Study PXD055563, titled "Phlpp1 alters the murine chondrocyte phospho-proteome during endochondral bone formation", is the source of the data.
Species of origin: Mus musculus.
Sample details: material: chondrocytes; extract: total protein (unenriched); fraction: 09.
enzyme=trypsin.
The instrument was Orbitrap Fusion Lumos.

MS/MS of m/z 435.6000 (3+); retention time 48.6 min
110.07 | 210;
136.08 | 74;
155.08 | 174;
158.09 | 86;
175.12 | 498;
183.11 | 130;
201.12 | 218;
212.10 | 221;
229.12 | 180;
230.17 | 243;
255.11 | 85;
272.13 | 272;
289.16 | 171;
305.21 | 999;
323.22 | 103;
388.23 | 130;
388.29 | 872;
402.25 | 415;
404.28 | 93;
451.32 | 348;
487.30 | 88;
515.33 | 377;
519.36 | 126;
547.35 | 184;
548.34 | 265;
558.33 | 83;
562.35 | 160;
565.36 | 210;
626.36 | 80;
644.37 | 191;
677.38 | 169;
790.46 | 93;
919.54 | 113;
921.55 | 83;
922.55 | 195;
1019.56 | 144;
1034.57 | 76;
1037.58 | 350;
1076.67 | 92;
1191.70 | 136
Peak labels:
- y1 +R, 175.12
- y2 +N, 289.16
- y3 +I, 402.25
- y4 +L, 515.33
- y5 +E, 644.37
- y6 +K(+304.21), 1076.67
- y7 +D, 1191.70
- b2 +ID, 229.12
- b4 +K(+304.21)E, 790.46
- y1-NH3, 158.09
- y2-NH3, 272.13
- y5-H2O, 626.36
- a2, 201.12
- int. DK(+304.21)E, 677.38
- tag ion, 305.21
Peptide call: IDK(+304.21)ELINR
Chance of being right: 99%
Other candidates: -
Modifications: a TMTpro tag on K3 | Formula: C51[13C]7H102N14[15N]2O17 | Intensity explained: 46% | Cleavages seen: 7 of 7 | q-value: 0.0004 | Taxon: Mus musculus | Precursor neutral mass: 1303.778 Da | Order not shown by the fragments: none